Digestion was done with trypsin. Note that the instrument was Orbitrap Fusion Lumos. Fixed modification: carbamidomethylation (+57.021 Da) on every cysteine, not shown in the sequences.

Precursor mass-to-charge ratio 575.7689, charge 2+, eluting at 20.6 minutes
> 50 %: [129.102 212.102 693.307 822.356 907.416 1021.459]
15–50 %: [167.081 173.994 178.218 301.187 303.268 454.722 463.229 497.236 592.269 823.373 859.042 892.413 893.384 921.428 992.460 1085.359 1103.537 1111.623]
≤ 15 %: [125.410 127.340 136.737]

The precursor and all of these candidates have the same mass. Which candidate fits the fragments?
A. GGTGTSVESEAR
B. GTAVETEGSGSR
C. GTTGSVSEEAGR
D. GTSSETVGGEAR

B - GTAVETEGSGSR. Matching the b and y ions to the spectrum gives 0 for A, 6 for B, 1 for C and 1 for D.

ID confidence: near certain, 99%
Interpreted peaks: 212.10 -> b3-H2O, 463.23 -> y5, 592.27 -> y6, 693.31 -> y7, 822.36 -> y8, 921.43 -> y9, 992.46 -> y10